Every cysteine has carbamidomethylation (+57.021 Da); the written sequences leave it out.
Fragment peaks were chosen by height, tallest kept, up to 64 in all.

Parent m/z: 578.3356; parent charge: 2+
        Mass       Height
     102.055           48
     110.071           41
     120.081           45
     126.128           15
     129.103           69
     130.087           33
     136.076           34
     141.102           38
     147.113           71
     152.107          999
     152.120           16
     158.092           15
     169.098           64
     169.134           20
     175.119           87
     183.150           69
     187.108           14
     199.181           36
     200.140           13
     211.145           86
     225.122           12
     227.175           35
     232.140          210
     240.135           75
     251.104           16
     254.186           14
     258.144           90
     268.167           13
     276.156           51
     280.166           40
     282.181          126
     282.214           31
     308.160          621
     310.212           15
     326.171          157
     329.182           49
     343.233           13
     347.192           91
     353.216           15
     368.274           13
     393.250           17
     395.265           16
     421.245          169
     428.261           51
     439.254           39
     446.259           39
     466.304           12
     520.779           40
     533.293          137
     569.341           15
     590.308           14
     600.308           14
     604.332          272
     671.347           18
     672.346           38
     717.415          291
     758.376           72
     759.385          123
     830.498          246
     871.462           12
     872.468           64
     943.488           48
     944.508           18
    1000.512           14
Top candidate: EK[+68.0262]IIASVAEK
Reliability: 99%
Competing matches: none in contention
Calculated mass: 1154.6547 Da | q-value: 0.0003 | Protein match: Ribose-5-phosphate isomerase A (rpiA, P0A7Z2) | Protein positions: 103-112 | Neutral mass: 1154.657 Da | Residues the ladder does not order: E1-K2
Explained peaks: y1 147.113; y2 276.156; y3 347.192; y4 446.259; y5 533.293; y6 604.332; y7 717.415; y8 830.498; b2 326.171; b3 439.254; y1-H2O 129.103; y1-NH3 130.087; y2-H2O 258.144; y3-H2O 329.182; b2-H2O 308.160; b3-H2O 421.245; a1 102.055; int. SV-H2O 169.098; int. SV 187.108; int. II-CO 199.181; int. II 227.175; int. K[+68.0262]I 310.212

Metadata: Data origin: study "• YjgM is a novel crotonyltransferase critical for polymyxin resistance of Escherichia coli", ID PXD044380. The sample under study is from Escherichia coli. Sample conditions: material: whole-cell protein; genotype: wild type; extract: crotonyl-lysine peptide enrichment. Protein digestion was performed with trypsin. These are HCD spectra acquired on Q Exactive.